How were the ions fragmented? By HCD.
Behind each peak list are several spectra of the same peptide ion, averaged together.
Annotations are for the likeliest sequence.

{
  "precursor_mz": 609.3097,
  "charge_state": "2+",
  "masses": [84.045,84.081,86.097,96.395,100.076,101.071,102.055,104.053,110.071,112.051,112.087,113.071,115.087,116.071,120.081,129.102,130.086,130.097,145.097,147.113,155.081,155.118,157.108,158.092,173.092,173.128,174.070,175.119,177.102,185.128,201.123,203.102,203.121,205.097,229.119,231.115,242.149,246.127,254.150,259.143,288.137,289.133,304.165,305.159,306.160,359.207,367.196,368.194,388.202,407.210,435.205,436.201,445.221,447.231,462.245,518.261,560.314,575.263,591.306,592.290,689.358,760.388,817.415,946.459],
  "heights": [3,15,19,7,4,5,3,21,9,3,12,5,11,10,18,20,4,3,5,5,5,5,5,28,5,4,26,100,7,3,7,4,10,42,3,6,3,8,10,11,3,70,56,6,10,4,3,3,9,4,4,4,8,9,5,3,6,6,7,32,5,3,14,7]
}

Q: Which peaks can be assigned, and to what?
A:
175.12	y1
447.23	y4
560.31	y5
689.36	y6
760.39	y7
817.42	y8
946.46	y9
173.09	b2
157.11	y1-H2O
158.09	y1-NH3
155.08	b2-H2O
254.15	b3-H2O
145.10	a2
84.05	imm E-H2O
86.10	imm L/I
101.07	imm Q
102.06	imm E
112.09	imm R-NH3

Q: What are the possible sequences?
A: ATVEGAELGSQR
Est. probability: 99%

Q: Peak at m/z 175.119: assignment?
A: What appears at m/z 175.119 is y1, namely the last residue (R), charge 1+.

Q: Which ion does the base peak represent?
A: Peak at m/z 175.119, assigned y1: the last residue (R), charge 1+.